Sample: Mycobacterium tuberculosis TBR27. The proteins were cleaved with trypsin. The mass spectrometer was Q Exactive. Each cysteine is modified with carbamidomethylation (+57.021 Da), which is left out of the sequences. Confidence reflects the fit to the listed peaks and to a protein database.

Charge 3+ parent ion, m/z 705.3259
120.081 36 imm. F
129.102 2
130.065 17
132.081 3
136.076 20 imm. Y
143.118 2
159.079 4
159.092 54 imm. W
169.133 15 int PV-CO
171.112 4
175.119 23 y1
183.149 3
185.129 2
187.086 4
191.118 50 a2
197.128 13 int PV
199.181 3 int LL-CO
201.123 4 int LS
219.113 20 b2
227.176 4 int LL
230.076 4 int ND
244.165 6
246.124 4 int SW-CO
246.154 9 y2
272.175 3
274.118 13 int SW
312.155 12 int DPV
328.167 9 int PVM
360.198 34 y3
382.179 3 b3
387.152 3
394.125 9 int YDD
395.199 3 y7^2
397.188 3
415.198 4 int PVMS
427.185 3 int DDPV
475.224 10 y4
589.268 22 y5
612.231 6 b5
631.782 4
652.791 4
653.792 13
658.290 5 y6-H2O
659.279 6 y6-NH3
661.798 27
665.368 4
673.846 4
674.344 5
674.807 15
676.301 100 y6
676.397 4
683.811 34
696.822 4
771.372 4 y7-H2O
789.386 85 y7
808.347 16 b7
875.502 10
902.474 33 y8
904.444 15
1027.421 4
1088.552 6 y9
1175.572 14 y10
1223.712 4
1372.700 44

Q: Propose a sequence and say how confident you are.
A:
1) AFYDDPVMSWLLSNDNAR: 0.99

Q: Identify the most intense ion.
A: The peak at m/z 676.301 is the ion y6, which here means the last 6 residues (SNDNAR), charge 1+.

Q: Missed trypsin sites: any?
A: Count: 0.

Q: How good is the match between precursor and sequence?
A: -0.8 ppm, based on a calculated m/z of 705.3264.